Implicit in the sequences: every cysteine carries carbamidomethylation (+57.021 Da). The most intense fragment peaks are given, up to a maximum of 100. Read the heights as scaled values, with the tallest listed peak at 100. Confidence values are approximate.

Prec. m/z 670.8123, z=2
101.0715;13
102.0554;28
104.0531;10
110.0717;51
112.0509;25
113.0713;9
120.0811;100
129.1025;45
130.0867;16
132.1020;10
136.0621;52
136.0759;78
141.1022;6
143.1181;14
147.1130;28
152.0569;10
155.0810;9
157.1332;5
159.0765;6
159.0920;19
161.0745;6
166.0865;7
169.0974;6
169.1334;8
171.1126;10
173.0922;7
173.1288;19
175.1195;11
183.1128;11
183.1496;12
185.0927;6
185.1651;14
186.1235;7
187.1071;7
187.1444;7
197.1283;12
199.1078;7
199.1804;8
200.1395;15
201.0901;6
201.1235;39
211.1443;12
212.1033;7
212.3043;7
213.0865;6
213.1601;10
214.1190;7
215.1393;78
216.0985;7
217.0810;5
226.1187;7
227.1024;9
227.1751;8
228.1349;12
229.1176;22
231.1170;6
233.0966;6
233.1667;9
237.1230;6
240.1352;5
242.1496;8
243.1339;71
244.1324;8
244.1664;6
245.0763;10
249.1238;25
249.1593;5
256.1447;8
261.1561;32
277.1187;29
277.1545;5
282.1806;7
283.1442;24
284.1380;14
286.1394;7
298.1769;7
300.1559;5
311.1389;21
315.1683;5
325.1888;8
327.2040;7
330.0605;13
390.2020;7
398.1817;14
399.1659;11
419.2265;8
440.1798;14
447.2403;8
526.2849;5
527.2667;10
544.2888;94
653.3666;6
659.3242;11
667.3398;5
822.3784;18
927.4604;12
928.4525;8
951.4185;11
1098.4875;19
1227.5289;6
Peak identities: 147.11: y1, 261.16: y2, 447.24: y3, 544.29: y4, 822.38: y6, 951.42: y7, 1098.49: y8, 1227.53: y9, 243.13: b2, 390.20: b3, 129.10: y1-H2O, 130.09: y1-NH3, 244.13: y2-NH3, 527.27: y4-NH3, 215.14: a2, 398.18: PWN internal, 399.17: DPW internal, 440.18: FEY internal, 102.06: immonium E, 120.08: immonium F, 136.08: immonium Y, 159.09: immonium W
Matches:
1) IEFEYDPWNK (0.99)
Chemical formula: C64H85N13O19
Monoisotopic mass: 1339.6085 Da
Precursor error: +1.2 ppm
Bond coverage: 8 of 9
Protein match: DNA-directed RNA polymerase II subunit RPB3 (RPB3, P16370)
Neutral mass: 1339.610 Da

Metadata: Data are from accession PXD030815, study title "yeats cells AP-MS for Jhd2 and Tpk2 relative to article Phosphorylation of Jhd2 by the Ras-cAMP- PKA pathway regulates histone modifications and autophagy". The sample originates from Saccharomyces cerevisiae. Experimental condition: material: affinity-purified protein complexes from cell lysate; medium: YPD rich medium; time: grown to OD600 1.0; extract: anti-FLAG or IgG bead affinity purification, on-bead trypsin digest. For digestion, trypsin was used. Mass spectrometer Q Exactive HF, fragmentation HCD.